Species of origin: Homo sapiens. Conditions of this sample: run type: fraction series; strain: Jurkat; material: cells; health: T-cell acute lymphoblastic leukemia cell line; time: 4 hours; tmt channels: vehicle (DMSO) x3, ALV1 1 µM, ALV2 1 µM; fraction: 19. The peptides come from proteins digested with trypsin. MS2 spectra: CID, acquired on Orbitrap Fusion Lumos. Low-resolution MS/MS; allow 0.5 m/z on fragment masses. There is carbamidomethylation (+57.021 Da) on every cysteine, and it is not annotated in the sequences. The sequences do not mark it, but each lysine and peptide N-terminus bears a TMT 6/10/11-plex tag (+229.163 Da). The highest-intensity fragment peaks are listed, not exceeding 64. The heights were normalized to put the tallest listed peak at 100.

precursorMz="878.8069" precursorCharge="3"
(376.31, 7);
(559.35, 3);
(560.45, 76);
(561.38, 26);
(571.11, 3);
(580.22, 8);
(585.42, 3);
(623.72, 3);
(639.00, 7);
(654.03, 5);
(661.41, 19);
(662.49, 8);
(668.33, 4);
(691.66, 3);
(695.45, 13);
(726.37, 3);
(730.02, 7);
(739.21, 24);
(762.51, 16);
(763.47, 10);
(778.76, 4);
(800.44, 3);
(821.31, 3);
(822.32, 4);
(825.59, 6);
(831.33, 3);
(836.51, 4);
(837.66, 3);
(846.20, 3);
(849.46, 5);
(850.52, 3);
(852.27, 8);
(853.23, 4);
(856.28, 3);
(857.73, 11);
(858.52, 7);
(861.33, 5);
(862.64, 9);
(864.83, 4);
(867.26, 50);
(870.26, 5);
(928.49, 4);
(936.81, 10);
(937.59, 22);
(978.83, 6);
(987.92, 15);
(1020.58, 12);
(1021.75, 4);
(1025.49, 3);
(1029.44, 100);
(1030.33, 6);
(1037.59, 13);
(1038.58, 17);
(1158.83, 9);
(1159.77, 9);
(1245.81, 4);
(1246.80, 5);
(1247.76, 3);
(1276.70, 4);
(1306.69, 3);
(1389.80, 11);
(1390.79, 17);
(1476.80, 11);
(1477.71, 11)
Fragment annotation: 376.31 is y1, 560.45 is y3, 661.41 is y4, 762.51 is y5, 1158.83 is y9, 580.22 is y9(2+), 1245.81 is y10, 849.46 is b6, 1037.59 is b8, 1276.70 is b11, 639.00 is b11(2+), 1389.80 is b12, 695.45 is b12(2+), 1476.80 is b13, 739.21 is b13(2+), 987.92 is b18(2+), 1020.58 is b8-NH3, 730.02 is b13-H2O(2+), 1029.44 is b19-H2O(2+), 561.38 is y3 isotope, 662.49 is y4 isotope, 763.47 is y5 isotope, 850.52 is b6 isotope, 1021.75 is b8-NH3 isotope, 1477.71 is b13 isotope
Sequence: DSMNATSTPAALSPSVLTTPSK
Match confidence: fairly confident
PTMs: only the fixed ones | Elemental formula: C107[13C]8H194N26[15N]2O39S | Calculated monoisotopic mass: 2633.3988 Da | Precursor mass error: +0.0 ppm | Matched intensity: 61% | Bond coverage: 9 of 21 | Order taken from the database: D1-T6, S7-T8, P9-A11, P14-L17, P20-S21